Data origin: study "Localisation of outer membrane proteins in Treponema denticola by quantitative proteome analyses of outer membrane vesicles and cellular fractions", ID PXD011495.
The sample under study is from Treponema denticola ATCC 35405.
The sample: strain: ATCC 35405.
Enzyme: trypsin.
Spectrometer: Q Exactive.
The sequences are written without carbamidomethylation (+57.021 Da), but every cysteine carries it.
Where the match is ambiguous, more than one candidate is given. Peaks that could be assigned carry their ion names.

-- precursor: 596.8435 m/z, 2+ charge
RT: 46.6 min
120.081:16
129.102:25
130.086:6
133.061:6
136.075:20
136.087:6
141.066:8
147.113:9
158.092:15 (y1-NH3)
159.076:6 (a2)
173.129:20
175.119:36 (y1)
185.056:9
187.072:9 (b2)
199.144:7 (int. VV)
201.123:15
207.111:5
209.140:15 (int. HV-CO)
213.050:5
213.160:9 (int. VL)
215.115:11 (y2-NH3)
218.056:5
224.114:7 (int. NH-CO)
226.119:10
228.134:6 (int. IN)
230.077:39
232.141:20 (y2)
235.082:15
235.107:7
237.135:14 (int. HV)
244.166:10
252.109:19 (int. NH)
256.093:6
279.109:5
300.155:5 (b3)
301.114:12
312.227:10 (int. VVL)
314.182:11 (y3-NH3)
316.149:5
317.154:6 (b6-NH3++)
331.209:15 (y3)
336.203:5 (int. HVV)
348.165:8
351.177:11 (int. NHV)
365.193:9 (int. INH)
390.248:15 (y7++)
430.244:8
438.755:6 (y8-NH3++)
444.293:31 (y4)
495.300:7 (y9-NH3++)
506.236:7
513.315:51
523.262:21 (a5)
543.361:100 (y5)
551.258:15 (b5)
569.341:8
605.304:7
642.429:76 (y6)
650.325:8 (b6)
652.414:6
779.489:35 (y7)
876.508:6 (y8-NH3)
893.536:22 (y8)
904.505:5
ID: ADINHVVLVGR
Match confidence: confident, 99%
Alternatives: -
Elemental formula: C52H89N17O15
Theoretical neutral mass: 1191.6724 Da
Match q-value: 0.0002
Protein match: Single-stranded DNA-binding protein (ssb, Q73M33)
Position in protein: 2-12
Stretches of unproven order: A1-D2